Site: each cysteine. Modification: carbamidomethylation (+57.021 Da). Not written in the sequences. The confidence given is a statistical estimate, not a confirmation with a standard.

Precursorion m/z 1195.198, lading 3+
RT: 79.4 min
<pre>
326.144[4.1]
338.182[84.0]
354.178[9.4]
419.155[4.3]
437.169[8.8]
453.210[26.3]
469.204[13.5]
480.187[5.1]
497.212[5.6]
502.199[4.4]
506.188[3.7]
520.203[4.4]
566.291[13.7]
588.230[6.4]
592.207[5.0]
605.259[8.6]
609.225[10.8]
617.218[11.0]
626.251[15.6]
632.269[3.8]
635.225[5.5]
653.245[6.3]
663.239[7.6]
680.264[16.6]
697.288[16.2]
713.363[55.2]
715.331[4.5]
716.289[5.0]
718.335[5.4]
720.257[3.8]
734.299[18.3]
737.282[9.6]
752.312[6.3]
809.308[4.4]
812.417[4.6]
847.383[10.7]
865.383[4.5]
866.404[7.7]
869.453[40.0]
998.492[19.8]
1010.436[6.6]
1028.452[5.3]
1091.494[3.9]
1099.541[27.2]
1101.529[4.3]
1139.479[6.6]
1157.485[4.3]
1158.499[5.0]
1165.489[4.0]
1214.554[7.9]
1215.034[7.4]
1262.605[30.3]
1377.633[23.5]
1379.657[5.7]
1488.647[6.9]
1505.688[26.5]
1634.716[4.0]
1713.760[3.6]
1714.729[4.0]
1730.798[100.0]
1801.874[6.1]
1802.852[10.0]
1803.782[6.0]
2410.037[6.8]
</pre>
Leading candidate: ESYGTDVLYEPNNGNEAPQQDYTEGVFIDYR [99%]
Modifications: none
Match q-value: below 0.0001
Protein match: Beta-glucosidase cel3A (SMACR_04515, A0A8S8ZR20)
Stretches of unproven order: E1-G4, T5-D6, P11-A17, P18-Q19, Y30-R31
Explained peaks:
326.14	internal PNN
338.18	y2
354.18	internal PQQ
419.16	b4-H2O
437.17	b4
453.21	y3
469.20	internal PQQD
497.21	internal PNNGN
520.20	b5-H2O
566.29	y4
626.25	internal PNNGNE
632.27	internal PQQDY
635.23	b6-H2O
653.25	b6
713.36	y5
734.30	b7-H2O
752.31	b7
812.42	y6
847.38	b8-H2O
865.38	b8
869.45	y7
998.49	y8
1010.44	b9-H2O
1028.45	b9
1099.54	y9
1139.48	b10-H2O
1157.49	b10
1158.50	b10 iso1
1262.61	y10
1377.63	y11
1488.65	y12-NH3
1505.69	y12
1713.76	y14-NH3
1730.80	y14
2410.04	y21-NH3

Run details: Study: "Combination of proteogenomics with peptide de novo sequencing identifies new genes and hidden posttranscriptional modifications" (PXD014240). The sample was obtained from Sordaria macrospora. The sample: strain: R19027 (wild type); genotype: wild type; genome: PRJNA391581; material: mycelium; time: 7 days; medium: BMM liquid medium; method: trypsin digestion, pH 8. Enzyme used for proteolysis: trypsin.